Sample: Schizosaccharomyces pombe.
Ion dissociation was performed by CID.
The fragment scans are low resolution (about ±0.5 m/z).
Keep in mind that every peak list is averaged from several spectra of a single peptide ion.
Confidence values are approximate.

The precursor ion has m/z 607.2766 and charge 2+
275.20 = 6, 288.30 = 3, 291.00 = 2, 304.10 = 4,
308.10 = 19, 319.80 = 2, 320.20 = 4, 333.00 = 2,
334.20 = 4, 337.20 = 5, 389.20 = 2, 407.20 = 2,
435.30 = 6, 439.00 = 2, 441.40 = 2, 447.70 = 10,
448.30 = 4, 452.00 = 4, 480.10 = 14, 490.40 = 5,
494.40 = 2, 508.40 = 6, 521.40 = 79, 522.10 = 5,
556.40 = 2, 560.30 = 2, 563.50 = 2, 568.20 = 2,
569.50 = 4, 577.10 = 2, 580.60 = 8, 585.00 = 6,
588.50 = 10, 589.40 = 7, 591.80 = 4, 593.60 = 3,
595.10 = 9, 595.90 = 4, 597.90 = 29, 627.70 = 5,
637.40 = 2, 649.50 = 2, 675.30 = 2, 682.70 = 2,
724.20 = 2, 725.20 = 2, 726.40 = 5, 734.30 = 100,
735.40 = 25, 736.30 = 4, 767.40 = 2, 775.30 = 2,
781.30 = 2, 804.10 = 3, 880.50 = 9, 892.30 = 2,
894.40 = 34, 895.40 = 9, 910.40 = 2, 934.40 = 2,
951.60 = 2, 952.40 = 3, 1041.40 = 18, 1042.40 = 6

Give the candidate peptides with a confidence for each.
1. TAFC[Carbamidomethyl]PFWER	very high

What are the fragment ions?
- 304.10: y2
- 320.20: b3
- 447.70: y6(2+)
- 480.10: b4
- 521.40: y7(2+)
- 577.10: b5
- 724.20: b6
- 734.30: y5
- 735.40: y5 isotope
- 892.30: b7-18
- 894.40: y6
- 895.40: y6 isotope
- 910.40: b7
- 1041.40: y7
- 1042.40: y7 isotope